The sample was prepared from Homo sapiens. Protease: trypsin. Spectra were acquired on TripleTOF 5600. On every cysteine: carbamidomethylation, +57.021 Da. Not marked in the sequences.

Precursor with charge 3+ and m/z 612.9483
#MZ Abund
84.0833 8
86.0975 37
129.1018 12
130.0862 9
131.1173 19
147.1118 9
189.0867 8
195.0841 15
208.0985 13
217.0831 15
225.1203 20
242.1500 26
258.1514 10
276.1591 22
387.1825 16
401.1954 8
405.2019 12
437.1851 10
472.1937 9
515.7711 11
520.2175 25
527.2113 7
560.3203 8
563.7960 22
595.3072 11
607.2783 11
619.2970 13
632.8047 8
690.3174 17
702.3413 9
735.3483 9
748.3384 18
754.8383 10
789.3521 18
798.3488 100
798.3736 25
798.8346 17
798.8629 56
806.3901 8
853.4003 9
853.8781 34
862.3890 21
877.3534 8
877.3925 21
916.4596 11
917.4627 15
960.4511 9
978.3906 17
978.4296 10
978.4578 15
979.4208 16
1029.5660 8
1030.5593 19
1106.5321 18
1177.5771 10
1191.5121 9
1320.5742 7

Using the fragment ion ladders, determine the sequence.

Neutral precursor mass: 1835.823 Da, from m/z 612.9483 at charge 3+.

y ions: C-terminus first, starting mass water plus a proton (19.018):
y1 147.1118: +128.0940 = K
y2 276.1591: +129.0473 = E
y3 405.2019: +129.0428 = E
y4 520.2175: +115.0156 = D
y5 619.2970: +99.0795 = V
y6 748.3384: +129.0414 = E
y7 877.3925: +129.0541 = E
y8 978.4296: +101.0371 = T
y9 1106.5321: +128.1025 = K
y10 1177.5771: +71.0450 = A
Mass difference, last y ion to MH+: 659.25 = a gap (residues unknown)

Reading the b ions from the N-terminus, with a proton (1.007) as the start:
b2 242.1500: +241.1427 = a gap that may be L/I + Q (this step gives no order)
b(n) 960.4511: +718.3011 = a gap (residues unknown)

Between the cleavages of b 242.1500 and y 1177.5771, by the precursor mass: 418.11 = a gap (residues unknown)

Result: [241.1427][418.11]AKTEEVDEEK, incomplete where a mass is shown.

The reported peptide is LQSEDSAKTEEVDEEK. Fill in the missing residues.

LQ weighs 241.143, for the gap of 241.1427.
SEDS weighs 418.134, for the gap of 418.11.
Its calculated mass is 1835.827 Da, and the precursor gives 1835.823.

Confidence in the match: 0.99
Peaks accounted for: 147.1118 y1, 276.1591 y2, 405.2019 y3, 520.2175 y4, 619.2970 y5, 748.3384 y6, 877.3925 y7, 978.4296 y8, 1106.5321 y9, 1177.5771 y10, 632.8047 y11(2+), 690.3174 y12(2+), 754.8383 y13(2+), 798.3488 y14(2+), 862.3890 y15(2+), 242.1500 b2, 960.4511 b9, 129.1018 y1-H2O, 130.0862 y1-NH3, 258.1514 y2-H2O, 387.1825 y3-H2O, 789.3521 y14-H2O(2+), 853.8781 y15-NH3(2+), 225.1203 b2-NH3, 607.2783 parent-NH3(3+), 189.0867 internal SE-CO, 217.0831 internal SE, 86.0975 L/I immonium